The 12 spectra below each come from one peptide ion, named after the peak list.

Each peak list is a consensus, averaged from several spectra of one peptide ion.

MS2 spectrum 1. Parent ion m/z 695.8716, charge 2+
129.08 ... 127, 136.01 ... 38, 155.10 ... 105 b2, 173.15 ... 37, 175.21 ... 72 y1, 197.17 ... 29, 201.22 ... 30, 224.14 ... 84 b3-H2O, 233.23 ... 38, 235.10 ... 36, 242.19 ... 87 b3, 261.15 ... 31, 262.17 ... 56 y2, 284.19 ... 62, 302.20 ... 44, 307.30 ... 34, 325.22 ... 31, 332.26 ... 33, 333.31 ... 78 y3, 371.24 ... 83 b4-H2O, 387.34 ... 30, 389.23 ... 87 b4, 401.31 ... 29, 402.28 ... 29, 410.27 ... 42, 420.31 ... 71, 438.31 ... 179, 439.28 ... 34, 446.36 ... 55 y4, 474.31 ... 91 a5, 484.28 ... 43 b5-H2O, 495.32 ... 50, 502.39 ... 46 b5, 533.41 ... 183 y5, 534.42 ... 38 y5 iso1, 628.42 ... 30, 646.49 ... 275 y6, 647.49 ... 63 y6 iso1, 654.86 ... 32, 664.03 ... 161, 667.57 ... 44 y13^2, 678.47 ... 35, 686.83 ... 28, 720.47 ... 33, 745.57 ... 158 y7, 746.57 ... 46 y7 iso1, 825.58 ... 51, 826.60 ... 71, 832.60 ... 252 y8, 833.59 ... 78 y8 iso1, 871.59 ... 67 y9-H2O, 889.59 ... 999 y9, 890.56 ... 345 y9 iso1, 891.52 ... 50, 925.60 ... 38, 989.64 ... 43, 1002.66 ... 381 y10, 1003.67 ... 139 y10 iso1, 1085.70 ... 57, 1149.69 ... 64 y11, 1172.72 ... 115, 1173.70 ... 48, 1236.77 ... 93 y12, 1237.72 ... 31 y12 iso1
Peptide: GPSM(+15.99)LGSVLSLASR
Confidence in the match: 99%
Not ruled out: n/a
Monoisotopic mass: 1389.7286 Da
Residues whose order the peaks leave open: none

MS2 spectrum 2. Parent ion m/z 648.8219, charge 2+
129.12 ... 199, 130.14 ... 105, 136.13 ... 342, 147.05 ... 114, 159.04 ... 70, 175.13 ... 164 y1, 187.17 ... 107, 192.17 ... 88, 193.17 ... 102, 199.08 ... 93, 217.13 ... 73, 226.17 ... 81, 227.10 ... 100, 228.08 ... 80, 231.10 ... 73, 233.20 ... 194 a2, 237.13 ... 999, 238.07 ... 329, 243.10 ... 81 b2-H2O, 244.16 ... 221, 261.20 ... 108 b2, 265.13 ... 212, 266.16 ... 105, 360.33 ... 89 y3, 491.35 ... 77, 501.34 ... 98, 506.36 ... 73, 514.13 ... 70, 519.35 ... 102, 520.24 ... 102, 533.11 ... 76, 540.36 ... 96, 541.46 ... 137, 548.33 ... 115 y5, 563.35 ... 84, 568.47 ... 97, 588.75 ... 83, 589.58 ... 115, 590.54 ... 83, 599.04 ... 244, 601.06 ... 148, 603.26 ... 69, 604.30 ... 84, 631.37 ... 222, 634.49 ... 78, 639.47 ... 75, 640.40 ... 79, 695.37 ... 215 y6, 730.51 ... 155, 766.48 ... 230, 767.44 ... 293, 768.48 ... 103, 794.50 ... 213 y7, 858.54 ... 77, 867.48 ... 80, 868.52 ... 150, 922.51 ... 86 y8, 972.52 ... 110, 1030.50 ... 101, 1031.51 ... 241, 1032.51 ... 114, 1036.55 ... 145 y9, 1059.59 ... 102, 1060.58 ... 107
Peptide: FLNQVM(+15.99)TSGQR
Confidence in the match: 90%
Not ruled out: n/a
Monoisotopic mass: 1295.6292 Da
Residues whose order the peaks leave open: F1-L2, T7-S8, G9-Q10

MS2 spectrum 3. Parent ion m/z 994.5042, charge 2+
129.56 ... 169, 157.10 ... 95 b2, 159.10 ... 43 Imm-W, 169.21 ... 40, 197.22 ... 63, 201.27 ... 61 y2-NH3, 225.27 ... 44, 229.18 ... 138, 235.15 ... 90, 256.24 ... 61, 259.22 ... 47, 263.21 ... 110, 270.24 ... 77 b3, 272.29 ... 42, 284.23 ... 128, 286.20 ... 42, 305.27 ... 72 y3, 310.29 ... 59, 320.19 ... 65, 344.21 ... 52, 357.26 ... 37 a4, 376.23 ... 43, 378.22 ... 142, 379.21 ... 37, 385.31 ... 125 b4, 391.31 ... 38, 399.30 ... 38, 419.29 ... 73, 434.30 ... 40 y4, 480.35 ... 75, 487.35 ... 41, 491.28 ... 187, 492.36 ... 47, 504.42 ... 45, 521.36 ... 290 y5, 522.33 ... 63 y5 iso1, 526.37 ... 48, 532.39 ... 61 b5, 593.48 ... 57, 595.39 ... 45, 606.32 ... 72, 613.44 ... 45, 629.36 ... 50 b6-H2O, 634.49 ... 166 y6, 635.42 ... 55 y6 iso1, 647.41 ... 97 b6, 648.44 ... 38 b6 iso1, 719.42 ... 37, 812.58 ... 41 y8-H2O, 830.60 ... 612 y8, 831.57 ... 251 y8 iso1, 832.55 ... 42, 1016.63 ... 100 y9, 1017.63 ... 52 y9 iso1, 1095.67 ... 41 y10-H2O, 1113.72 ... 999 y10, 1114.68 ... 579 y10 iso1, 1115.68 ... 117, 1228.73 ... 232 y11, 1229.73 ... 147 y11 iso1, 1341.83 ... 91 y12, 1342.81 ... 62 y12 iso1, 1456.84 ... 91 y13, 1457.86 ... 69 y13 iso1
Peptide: GVIDFDLDPWPVISESAK
Confidence in the match: 99%
Not ruled out: n/a
Monoisotopic mass: 1986.9939 Da
Residues whose order the peaks leave open: G1-V2, P11-V12, S16-K18

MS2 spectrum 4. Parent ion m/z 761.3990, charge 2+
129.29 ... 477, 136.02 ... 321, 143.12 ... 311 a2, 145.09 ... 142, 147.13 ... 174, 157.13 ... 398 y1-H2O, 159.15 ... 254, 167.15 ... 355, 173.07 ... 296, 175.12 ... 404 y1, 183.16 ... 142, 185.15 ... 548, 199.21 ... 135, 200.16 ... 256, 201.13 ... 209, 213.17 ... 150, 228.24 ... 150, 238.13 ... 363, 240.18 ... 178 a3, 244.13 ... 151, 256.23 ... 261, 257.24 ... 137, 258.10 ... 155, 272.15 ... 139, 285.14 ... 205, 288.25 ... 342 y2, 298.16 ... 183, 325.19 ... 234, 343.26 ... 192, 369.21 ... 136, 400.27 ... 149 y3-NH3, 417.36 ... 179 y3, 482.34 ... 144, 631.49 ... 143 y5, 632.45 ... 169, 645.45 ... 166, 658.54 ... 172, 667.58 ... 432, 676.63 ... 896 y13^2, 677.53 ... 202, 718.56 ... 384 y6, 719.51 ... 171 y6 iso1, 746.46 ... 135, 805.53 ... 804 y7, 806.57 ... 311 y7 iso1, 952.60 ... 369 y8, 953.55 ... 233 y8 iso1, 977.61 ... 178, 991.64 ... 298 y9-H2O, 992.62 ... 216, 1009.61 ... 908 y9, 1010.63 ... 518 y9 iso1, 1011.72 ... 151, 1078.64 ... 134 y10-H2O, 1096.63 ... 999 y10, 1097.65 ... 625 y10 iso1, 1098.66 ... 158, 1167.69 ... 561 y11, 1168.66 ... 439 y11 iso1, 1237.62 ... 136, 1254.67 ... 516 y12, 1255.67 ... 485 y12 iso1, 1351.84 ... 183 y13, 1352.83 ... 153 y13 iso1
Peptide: GLPSASGFSSTIELR
Confidence in the match: 99%
Not ruled out: n/a
Monoisotopic mass: 1520.7835 Da
Residues whose order the peaks leave open: G1-L2, T11-I12

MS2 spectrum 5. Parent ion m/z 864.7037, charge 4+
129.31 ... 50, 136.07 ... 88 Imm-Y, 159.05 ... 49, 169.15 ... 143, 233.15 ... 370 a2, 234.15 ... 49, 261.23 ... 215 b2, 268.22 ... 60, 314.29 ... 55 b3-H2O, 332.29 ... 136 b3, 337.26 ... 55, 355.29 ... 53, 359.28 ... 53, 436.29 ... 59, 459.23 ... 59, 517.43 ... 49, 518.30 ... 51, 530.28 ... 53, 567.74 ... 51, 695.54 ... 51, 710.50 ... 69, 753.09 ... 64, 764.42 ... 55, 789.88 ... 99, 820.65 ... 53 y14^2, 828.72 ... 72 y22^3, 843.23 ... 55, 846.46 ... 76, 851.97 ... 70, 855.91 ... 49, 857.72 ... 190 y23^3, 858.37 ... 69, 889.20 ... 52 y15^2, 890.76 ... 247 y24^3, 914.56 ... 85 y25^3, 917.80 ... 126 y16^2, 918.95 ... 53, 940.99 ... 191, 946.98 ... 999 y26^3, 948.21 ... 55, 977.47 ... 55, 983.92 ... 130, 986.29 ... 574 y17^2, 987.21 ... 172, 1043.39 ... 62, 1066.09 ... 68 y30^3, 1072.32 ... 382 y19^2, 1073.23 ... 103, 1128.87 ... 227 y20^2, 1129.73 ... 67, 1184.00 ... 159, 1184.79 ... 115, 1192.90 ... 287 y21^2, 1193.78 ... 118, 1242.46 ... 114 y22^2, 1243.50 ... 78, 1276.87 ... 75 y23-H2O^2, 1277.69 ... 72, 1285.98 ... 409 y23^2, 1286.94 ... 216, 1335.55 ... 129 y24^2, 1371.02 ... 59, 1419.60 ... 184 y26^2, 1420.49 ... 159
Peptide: FLAASEPAVSVQLGDHGHLAYSHTNQALLRPR
Confidence in the match: 90%
Not ruled out: n/a
Monoisotopic mass: 3454.7858 Da
Residues whose order the peaks leave open: F1-L2, A4-E6, G14-D15, L19-R32

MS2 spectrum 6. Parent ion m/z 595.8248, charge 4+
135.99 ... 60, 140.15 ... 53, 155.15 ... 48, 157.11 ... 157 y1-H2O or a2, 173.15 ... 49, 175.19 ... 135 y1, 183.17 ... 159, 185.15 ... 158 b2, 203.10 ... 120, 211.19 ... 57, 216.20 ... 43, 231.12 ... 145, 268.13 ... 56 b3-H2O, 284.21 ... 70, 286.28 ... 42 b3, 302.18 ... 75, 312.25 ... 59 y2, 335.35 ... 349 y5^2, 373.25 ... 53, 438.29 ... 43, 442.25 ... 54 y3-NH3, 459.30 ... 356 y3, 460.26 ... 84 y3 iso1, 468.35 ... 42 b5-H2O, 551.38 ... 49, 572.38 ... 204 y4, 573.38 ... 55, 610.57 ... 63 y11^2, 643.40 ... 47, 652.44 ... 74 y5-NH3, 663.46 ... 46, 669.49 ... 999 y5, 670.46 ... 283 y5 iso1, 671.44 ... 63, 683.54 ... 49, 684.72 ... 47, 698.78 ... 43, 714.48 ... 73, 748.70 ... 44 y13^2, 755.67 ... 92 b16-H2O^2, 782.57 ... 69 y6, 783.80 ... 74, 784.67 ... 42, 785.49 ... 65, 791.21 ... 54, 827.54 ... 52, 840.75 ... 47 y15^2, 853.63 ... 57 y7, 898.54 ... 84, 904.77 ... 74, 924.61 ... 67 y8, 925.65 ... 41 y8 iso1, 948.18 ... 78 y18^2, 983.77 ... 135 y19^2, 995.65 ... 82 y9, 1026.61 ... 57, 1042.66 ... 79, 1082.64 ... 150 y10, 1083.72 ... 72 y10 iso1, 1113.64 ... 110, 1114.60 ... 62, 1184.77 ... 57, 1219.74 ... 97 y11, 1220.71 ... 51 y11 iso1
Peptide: IATEASGALAYLHSAAAIPIFHR
Confidence in the match: 99%
Not ruled out: n/a
Monoisotopic mass: 2379.2699 Da
Residues whose order the peaks leave open: I1-A2, S6-A8, L9-A10, Y11-L12

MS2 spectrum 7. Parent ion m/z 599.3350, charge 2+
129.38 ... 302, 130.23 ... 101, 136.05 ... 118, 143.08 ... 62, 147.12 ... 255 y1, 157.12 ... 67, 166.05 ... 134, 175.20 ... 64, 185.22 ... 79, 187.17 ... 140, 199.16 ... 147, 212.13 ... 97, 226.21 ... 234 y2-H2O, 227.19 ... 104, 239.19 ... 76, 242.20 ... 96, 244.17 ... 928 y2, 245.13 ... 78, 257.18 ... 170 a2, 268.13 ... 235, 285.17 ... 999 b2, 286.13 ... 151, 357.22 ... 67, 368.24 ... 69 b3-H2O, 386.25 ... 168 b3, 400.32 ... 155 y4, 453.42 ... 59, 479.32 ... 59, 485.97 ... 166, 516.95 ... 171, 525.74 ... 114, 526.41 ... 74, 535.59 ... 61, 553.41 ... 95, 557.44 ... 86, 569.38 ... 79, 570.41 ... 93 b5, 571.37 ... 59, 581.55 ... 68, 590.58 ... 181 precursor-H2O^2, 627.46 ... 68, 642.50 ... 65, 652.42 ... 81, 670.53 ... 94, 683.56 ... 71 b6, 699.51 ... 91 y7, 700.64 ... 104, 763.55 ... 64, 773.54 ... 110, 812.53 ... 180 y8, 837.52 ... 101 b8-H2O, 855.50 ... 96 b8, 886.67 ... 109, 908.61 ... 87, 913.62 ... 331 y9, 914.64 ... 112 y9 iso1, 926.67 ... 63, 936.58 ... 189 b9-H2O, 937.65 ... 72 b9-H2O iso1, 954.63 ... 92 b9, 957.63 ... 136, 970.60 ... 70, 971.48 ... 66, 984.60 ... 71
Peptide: FHTLALDGVPK
Confidence in the match: 99%
Not ruled out: n/a
Monoisotopic mass: 1196.6554 Da
Residues whose order the peaks leave open: F1-H2

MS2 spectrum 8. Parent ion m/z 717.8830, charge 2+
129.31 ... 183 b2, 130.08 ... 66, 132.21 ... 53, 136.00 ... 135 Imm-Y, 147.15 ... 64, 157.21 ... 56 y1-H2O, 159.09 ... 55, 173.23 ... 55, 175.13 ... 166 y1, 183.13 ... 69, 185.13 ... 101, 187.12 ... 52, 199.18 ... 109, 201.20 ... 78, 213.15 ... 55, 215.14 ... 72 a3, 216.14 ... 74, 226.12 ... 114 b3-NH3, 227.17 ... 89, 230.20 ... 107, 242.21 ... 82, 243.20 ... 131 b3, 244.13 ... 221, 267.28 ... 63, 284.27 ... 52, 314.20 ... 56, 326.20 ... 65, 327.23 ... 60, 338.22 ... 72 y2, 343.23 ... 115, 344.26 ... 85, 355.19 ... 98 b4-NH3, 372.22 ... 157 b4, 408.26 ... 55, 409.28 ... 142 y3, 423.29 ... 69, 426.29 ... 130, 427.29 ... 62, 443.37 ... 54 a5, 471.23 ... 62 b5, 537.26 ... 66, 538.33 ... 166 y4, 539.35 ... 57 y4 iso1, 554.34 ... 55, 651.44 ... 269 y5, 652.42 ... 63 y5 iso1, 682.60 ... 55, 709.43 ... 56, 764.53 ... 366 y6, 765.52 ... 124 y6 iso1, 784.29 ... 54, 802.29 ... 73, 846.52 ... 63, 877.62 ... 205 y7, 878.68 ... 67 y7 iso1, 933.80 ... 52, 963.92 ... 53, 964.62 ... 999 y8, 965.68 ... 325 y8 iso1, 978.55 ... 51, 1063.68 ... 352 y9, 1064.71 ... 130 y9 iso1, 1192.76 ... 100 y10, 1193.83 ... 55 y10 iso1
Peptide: GANEVSIIIEAYR
Confidence in the match: 99%
Not ruled out: n/a
Monoisotopic mass: 1433.7514 Da
Residues whose order the peaks leave open: G1-A2

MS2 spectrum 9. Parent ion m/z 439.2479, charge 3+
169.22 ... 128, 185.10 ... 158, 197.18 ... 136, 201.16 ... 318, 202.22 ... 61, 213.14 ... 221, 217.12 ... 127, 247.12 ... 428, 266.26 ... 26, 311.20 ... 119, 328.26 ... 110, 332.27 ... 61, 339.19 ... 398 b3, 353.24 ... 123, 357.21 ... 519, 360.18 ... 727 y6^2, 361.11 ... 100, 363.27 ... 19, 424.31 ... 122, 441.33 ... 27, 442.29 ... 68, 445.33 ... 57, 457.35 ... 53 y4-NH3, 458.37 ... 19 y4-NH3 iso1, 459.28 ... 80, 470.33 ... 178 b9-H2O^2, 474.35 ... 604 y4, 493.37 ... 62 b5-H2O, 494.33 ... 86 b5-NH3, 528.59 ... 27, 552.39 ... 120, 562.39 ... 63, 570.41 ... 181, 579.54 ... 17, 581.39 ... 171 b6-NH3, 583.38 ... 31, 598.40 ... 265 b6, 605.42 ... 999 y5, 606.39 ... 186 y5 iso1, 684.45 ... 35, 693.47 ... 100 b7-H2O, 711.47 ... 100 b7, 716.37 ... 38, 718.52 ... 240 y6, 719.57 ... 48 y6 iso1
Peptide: KLPDGSLMDIVK
Confidence in the match: 90%
Not ruled out: n/a
Monoisotopic mass: 1314.7217 Da
Residues whose order the peaks leave open: K1-P3, D4-S6, D9-K12

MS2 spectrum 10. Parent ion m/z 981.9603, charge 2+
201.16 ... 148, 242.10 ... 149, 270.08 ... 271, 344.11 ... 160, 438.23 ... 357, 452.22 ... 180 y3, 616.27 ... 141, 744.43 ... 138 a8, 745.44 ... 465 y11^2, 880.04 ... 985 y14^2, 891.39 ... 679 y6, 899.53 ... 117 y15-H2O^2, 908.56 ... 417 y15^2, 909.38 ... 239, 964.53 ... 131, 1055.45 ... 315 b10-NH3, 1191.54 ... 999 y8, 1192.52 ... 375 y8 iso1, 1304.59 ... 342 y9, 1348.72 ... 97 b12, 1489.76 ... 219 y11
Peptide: FGPGDGQLHYYLYNYR
Confidence in the match: 99%
Not ruled out: n/a
Monoisotopic mass: 1961.9060 Da
Residues whose order the peaks leave open: P3-D5, G6-Q7, H9-Y10, Y11-L12, N14-R16

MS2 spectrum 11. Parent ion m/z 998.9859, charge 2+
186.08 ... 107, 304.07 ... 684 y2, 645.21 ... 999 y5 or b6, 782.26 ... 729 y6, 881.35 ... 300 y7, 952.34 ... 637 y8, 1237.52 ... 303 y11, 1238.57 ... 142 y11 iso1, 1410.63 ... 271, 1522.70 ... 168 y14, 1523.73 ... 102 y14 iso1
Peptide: IETMLGDTAIAVHPEDER
Confidence in the match: 90%
Not ruled out: n/a
Monoisotopic mass: 1995.9572 Da
Residues whose order the peaks leave open: I1-M4, L5-D7, T8-I10, H13-D16, E17-R18

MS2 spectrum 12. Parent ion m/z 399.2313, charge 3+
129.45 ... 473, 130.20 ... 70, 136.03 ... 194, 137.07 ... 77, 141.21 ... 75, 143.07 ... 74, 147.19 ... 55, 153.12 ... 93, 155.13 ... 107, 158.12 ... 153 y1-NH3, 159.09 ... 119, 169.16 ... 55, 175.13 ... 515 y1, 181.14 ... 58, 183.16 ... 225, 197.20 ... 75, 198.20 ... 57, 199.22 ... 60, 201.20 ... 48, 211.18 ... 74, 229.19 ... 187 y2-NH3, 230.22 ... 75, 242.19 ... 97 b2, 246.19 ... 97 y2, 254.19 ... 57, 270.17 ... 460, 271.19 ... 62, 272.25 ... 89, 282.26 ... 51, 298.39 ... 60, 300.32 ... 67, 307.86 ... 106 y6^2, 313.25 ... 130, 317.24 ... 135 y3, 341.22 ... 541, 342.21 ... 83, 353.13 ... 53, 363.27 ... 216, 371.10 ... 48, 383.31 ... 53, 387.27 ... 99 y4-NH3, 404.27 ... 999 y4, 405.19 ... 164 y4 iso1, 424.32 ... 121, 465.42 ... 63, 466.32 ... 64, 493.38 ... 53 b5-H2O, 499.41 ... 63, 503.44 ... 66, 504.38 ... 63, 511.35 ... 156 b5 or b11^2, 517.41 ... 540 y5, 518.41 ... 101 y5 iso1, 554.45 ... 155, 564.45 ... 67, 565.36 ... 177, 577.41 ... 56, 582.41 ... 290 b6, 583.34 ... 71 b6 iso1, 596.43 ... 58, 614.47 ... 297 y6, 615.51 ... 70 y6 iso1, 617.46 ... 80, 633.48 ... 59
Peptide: KLPGDAPLSAAR
Confidence in the match: 99%
Not ruled out: n/a
Monoisotopic mass: 1194.6721 Da
Residues whose order the peaks leave open: K1-L2, P3-A6

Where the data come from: Origin (species): Zea mays. Fragmentation technique: HCD. The fragment scans are low resolution (about ±0.5 m/z).